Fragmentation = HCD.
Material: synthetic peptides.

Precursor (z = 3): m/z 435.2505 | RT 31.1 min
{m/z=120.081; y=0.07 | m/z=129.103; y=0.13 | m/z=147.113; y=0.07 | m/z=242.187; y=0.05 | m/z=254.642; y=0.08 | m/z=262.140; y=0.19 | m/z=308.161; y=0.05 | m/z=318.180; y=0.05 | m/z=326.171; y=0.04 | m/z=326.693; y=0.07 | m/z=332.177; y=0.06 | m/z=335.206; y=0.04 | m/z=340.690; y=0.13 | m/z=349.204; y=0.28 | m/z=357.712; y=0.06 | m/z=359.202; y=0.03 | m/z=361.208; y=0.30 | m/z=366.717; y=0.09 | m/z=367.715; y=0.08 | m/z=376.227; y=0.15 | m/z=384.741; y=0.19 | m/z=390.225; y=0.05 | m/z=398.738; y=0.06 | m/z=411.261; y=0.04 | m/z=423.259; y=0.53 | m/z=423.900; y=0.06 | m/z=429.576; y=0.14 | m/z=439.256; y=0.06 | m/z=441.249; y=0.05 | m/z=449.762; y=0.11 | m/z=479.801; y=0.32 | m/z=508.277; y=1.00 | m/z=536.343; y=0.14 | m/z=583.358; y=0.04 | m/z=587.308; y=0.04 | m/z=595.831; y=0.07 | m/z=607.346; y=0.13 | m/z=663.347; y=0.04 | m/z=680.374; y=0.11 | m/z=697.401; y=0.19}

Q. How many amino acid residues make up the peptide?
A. Length: 11 residues.

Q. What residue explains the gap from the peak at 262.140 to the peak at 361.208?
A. They sit 99.068 apart, and that matches valine (V) (residue mass 99.068).

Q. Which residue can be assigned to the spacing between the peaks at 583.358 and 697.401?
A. A residue mass of 114.043, that of asparagine (N), matches the observed gap of 114.043.

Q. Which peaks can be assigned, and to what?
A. 147.11 -> y1 +K, 262.14 -> y2 +D, 361.21 -> y3 +V, 508.28 -> y4 +F, 254.64 -> y4^2, 607.35 -> y5 +V, 595.83 -> y10^2, 242.19 -> b2 +LK, 583.36 -> b5 +INN, 697.40 -> b6 +N, 349.20 -> b6^2, 398.74 -> b7^2 +V, 129.10 -> y1-18, 680.37 -> b6-17, 340.69 -> b6-17^2, 390.23 -> b7-17^2, 429.58 -> prec-17^3, 120.08 -> Imm-F

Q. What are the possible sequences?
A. LKINNNVFVDK
Est. probability: 99%

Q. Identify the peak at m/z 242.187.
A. m/z 242.187, ion b2, the first 2 residues (LK), charge 1+.

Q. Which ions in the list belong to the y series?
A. y1, y2, y3, y4, y5 and y10.